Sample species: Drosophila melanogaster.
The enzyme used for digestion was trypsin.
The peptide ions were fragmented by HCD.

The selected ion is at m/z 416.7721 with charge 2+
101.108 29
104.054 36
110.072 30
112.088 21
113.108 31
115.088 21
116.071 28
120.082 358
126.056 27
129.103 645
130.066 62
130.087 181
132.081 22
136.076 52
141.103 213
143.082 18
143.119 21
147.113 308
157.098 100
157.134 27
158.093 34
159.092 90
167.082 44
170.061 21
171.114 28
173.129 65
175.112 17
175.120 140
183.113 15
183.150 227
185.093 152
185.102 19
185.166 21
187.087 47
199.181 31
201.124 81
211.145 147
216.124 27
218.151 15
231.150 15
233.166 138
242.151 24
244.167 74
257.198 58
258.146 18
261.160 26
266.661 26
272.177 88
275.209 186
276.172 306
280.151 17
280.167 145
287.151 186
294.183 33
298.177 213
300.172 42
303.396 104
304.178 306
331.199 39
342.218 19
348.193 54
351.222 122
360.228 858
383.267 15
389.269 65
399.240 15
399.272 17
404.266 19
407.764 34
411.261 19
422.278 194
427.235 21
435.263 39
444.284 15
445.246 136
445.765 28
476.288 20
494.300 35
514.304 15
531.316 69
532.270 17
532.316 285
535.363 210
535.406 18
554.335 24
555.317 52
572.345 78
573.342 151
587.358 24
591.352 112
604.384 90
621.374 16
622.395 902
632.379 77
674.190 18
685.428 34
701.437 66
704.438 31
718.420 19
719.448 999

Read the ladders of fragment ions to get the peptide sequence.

The precursor m/z of 416.7721 at charge 2+ translates to a neutral mass of 831.530 Da.

y series read C-terminus first; origin at water plus a proton (19.018):
y1 147.113: +128.095 = K
y2 275.209: +128.096 = K
y3 422.278: +147.069 = F
y4 535.363: +113.085 = L/I
y5 622.395: +87.032 = S
y6 719.448: +97.053 = P
From the end of the y ladder to the whole peptide (MH+): 113.09 = L/I

The b series is read from the N-terminus and starts from a proton (1.007):
b2 211.145: +210.138 = maybe L/I + P; order not shown
b3 298.177: +87.032 = S
b4 411.261: +113.084 = L/I
From the final b ion to the whole peptide (MH+ minus water): 403.27 = a gap (residues unknown)

The matching peptide is LPSLFKK; 831.522 Da is its calculated mass. The steps do not tell L from I, so the letters chosen there are not shown by the ladders.

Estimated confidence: 99%
Assignments: 147.113: y1+ | 275.209: y2+ | 422.278: y3+ | 535.363: y4+ | 622.395: y5+ | 719.448: y6+ | 360.228: y6++ | 211.145: b2+ | 298.177: b3+ | 411.261: b4+ | 129.103: y1-H2O+ | 130.087: y1-NH3+ | 257.198: y2-H2O+ | 404.266: y3-H2O+ | 604.384: y5-H2O+ | 701.437: y6-H2O+ | 351.222: y6-H2O++ | 280.167: b3-H2O+ | 183.150: a2+ | 383.267: a4+ | 407.764: parent-H2O++ | 157.098: int(PS-CO) | 167.082: int(PS-H2O) | 173.129: int(SL-CO) | 183.113: int(SL-H2O) | 185.093: int(PS) | 201.124: int(SL) | 233.166: int(LF-CO) | 261.160: int(LF) | 276.172: int(FK) | 348.193: int(SLF) | 445.246: int(PSLF) | 476.288: int(SLFK) | 573.342: int(PSLFK) | 101.108: imm K | 120.082: imm F